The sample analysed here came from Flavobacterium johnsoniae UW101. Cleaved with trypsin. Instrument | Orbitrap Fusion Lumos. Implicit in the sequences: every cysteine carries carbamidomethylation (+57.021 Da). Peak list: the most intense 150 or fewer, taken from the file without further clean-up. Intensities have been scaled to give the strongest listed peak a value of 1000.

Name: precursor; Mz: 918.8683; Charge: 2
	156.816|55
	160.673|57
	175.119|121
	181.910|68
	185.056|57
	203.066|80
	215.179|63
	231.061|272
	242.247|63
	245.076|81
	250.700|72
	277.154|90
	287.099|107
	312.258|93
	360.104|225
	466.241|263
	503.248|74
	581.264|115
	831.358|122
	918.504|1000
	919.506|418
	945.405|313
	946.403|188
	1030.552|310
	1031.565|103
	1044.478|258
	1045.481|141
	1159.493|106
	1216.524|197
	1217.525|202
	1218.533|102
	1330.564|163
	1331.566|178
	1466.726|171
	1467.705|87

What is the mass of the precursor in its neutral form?
In daltons, 1835.722, from (m/z − 1.00728) × 2.

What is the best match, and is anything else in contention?
DDEFNGDVNSYDYGAR
Confidence: 0.99

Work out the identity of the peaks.
y(1)	175.119
a(2)	203.066
b(2)	231.061
internal DE	245.076
internal NGD	287.099
b(3)	360.104
y(4)	466.241
y(5)	581.264
y(7)	831.358
y(8)	945.405
y(8) isotope	946.403
y(9)	1044.478
y(9) isotope	1045.481
y(10)	1159.493
y(11)	1216.524
y(11) isotope	1217.525
y(11) 2nd isotope	1218.533
y(12)	1330.564
y(12) isotope	1331.566

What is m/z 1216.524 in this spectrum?
m/z 1216.524, ion y(11), the last 11 residues (GDVNSYDYGAR), charge 1+.